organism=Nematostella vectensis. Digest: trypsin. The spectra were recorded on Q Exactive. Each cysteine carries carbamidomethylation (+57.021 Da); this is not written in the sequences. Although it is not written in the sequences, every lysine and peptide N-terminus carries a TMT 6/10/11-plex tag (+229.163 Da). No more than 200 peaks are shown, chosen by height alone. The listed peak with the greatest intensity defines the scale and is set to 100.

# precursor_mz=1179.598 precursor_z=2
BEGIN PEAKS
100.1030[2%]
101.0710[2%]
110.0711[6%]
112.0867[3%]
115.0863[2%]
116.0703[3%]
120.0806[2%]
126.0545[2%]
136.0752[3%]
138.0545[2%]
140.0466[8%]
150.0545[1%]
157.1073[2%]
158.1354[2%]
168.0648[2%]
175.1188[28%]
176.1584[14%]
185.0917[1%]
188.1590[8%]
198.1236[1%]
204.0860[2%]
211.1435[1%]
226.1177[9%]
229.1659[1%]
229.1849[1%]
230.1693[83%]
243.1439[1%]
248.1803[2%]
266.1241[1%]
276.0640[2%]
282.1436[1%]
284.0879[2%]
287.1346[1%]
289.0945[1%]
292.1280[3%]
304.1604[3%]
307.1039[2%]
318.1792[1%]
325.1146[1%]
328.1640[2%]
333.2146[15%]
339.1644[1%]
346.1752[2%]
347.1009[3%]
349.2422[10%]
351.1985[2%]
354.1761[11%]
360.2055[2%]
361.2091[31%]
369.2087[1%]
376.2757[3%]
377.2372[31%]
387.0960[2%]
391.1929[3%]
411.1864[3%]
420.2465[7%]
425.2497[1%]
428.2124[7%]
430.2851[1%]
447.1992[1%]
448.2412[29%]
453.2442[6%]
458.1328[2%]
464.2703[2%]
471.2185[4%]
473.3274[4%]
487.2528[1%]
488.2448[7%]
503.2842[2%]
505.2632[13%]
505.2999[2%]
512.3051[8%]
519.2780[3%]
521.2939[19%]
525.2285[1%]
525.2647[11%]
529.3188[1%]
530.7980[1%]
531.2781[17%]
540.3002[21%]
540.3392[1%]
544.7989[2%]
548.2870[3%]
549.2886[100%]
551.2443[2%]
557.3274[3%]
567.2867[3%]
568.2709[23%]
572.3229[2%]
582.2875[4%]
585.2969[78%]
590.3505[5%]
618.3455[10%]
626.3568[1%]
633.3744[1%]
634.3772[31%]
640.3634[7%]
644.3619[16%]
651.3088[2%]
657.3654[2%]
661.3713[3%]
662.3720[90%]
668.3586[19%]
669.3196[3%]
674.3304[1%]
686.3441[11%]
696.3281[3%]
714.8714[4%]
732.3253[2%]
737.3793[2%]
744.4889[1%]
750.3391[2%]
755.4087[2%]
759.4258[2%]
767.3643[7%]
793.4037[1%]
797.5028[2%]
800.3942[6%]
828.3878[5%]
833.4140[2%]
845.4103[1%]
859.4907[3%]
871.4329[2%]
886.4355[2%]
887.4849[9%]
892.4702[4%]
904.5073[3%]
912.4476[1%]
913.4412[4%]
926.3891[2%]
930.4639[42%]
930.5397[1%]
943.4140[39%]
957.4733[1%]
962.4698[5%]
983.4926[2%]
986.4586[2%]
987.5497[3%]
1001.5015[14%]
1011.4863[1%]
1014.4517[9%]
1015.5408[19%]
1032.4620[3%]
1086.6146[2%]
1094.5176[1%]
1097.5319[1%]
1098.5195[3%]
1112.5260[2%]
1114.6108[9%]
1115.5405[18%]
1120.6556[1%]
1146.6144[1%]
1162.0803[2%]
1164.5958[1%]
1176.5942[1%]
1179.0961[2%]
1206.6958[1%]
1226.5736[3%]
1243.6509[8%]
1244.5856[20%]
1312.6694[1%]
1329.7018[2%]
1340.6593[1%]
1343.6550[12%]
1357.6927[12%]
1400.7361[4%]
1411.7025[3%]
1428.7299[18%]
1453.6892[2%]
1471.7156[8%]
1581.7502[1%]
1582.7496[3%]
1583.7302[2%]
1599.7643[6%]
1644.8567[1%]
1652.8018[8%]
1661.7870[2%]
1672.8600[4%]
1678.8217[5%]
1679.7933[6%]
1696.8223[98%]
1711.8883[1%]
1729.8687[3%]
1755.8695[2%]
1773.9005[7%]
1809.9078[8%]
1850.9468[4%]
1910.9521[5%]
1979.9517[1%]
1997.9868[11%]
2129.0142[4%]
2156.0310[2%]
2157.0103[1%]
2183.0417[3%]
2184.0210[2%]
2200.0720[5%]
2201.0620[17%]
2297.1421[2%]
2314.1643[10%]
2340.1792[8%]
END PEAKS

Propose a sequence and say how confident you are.
MSTLPQQVENAPFTPPSER (confidence 0.99)

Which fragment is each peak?
175.1188: y1
304.1604: y2
391.1929: y3
488.2448: y4
585.2969: y5
686.3441: y6
833.4140: y7
930.4639: y8
1001.5015: y9
1115.5405: y10
1244.5856: y11
1343.6550: y12
1471.7156: y13
1599.7643: y14
800.3942: y14 2+
1696.8223: y15
1809.9078: y16
1910.9521: y17
1997.9868: y18
361.2091: b1
448.2412: b2
549.2886: b3
662.3720: b4
759.4258: b5
887.4849: b6
1015.5408: b7
1114.6108: b8
1243.6509: b9
1357.6927: b10
1428.7299: b11
1672.8600: b13
1773.9005: b14
157.1073: y1-H2O
287.1346: y2-NH3
471.2185: y4-NH3
567.2867: y5-H2O
568.2709: y5-NH3
669.3196: y6-NH3
912.4476: y8-H2O
913.4412: y8-NH3
983.4926: y9-H2O
1097.5319: y10-H2O
1098.5195: y10-NH3
1226.5736: y11-H2O
1453.6892: y13-H2O
1581.7502: y14-H2O
1582.7496: y14-NH3
1678.8217: y15-H2O
1679.7933: y15-NH3
531.2781: b3-H2O
644.3619: b4-H2O
1340.6593: b10-NH3
1411.7025: b11-NH3
333.2146: a1
420.2465: a2
521.2939: a3
634.3772: a4
859.4907: a6
987.5497: a7
1086.6146: a8
1329.7018: a10
1400.7361: a11
1644.8567: a13
185.0917: int. PS
198.1236: int. PQ-CO
211.1435: int. LP
226.1177: int. PQ
282.1436: int. PPS
328.1640: int. PFT-H2O
346.1752: int. PFT
354.1761: int. PQQ
411.1864: int. PPSE
453.2442: int. PQQV
582.2875: int. PQQVE
696.3281: int. PQQVEN
101.0710: Imm-Q
112.0867: Imm-R-NH3
120.0806: Imm-F
230.1693: whole tag